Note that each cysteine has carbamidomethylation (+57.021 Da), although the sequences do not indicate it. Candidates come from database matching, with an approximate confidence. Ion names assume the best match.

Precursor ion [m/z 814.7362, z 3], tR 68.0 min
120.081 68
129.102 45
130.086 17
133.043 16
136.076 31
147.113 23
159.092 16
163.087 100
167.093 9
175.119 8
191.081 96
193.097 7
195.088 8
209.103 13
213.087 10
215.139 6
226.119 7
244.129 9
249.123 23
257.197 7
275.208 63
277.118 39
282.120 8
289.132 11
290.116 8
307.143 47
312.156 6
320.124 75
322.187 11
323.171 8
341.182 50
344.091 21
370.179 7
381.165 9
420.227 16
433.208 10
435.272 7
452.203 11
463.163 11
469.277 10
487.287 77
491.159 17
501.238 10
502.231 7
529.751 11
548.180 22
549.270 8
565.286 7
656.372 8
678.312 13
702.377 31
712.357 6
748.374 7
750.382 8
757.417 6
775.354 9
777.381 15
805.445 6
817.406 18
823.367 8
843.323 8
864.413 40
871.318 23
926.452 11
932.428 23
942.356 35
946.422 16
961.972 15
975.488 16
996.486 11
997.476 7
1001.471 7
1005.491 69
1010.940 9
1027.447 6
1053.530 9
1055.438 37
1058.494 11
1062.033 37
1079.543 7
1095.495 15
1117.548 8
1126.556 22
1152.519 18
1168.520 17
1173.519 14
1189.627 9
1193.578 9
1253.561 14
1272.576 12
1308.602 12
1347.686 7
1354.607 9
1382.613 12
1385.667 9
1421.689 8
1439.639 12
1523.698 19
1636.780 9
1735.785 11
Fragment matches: 163.087 [a1]; 191.081 [b1]; 487.287 [y4]; 320.124 [b2]; 1005.491 [y18²⁺]; 120.081 [immonium F]; 275.208 [y2]; 341.182 [internal PDK]; 129.102 [y1-H2O]; 1062.033 [y19²⁺]; 136.076 [immonium Y]; 702.377 [y6]; 147.113 [y1]; 932.428 [y8]; 1126.556 [y20²⁺]; 1152.519 [y10]; 817.406 [y7]; 130.086 [y1-NH3]; 975.488 [b8]; 961.972 [y17²⁺]; 1095.495 [y9]; 1253.561 [y11]; 996.486 [y18-H2O²⁺]; 926.452 [y16²⁺]; 213.087 [internal PD]; 469.277 [y4-H2O]; 433.208 [b3]; 1354.607 [y12]; 244.129 [internal DK]; 1053.530 [y19-NH3²⁺]; 1189.627 [b10]; 1117.548 [y20-H2O²⁺]; 1347.686 [b12]; 226.119 [internal QP]; 257.197 [y2-H2O]; 502.231 [b4-H2O]; 215.139 [internal LT]
Best hit: [+43.0058]-FEISAIRDLTTGYDDSQPDKK (99%)
Modifications: carbamylation on the N-terminus
From protein: Phosphopentomutase (PGM2, Q96G03)
Residues: 513-533
Order not fixed by the main ion series: I6-D8, S16-Q17, P18-D19

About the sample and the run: The sample was obtained from Homo sapiens. Conditions of this sample: clinical group: histologically normal; time: adult; material: natural killer cells; extract: basic reversed-phase peptide fractionation; method: basic reversed-phase fractionation, LTQ Orbitrap Elite; fraction: 15. The proteins underwent trypsin digestion. Ion dissociation was performed by HCD.